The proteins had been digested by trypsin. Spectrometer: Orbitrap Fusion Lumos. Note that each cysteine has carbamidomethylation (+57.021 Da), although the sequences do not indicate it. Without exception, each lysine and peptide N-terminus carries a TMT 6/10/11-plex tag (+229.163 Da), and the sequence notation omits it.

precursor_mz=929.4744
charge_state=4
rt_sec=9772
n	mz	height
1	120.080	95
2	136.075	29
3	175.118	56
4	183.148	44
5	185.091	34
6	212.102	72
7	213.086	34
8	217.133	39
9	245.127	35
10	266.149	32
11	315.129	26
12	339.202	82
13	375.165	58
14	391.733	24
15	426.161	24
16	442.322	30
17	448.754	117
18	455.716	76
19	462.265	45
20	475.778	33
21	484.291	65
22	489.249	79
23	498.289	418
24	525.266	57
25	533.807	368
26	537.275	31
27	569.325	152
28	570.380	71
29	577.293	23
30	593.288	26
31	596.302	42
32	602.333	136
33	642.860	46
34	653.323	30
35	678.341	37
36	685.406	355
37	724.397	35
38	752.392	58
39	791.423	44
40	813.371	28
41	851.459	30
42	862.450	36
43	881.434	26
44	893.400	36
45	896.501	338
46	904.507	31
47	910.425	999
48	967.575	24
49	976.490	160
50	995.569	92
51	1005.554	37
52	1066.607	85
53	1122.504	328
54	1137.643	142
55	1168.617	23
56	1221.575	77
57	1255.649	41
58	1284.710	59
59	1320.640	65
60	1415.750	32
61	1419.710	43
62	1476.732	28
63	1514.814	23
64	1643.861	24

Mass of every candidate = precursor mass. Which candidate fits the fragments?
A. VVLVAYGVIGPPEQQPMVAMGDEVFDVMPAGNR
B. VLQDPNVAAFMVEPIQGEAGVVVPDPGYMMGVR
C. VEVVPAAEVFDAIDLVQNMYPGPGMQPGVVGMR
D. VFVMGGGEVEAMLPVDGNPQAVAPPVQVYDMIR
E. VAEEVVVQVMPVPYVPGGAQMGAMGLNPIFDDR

Chosen: B (VLQDPNVAAFMVEPIQGEAGVVVPDPGYMMGVR). Totals of matched b and y ions: 1 for A, 21 for B, 2 for C, 3 for D and 2 for E.

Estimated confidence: high
Annotated peaks:
120.08 immonium F
136.08 immonium Y
175.12 y1
185.09 int DP-CO
212.10 int PN
213.09 int DP
315.13 int QGE
339.20 int PIQ
442.32 b2
455.72 y8++
525.27 int PIQGE
570.38 b3
593.29 y5
596.30 int PIQGEA
685.41 b4
813.37 y7
893.40 y8-NH3
896.50 b6
910.43 y8
967.58 a7
995.57 b7
1066.61 b8
1122.50 y10
1137.64 b9
1221.58 y11
1284.71 b10
1320.64 y12
1415.75 b11
1419.71 y13
1476.73 y14
1514.81 b12
1643.86 b13